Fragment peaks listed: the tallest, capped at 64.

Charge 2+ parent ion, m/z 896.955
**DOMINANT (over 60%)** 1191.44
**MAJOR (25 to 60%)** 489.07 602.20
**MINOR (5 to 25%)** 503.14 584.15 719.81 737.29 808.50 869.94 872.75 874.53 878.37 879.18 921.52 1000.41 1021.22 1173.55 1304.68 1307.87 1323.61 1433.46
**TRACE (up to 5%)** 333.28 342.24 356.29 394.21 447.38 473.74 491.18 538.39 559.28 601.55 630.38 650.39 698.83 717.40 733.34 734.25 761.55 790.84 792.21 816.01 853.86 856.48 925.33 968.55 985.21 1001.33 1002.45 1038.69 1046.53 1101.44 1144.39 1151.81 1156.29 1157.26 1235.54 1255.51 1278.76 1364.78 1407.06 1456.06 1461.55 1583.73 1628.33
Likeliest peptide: (+26.02)-DAM(+15.99)ELPDYVLLTATAK (low, 40%)
Peak labels: 1191.44 y11 | 602.20 b5 | 489.07 b4 | 1304.68 y12 | 1173.55 y11-H2O | 584.15 b5-H2O | 491.18 y5 | 717.40 y7 | 790.84 y14++

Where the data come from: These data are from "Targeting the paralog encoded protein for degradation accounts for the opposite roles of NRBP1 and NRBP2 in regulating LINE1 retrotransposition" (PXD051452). Biological source: Homo sapiens. Sample details: strain: MCF-7; material: cells; extract: immunoprecipitate, in-gel trypsin digest. The peptides come from proteins digested with trypsin. Fragment tolerance: 0.5 m/z.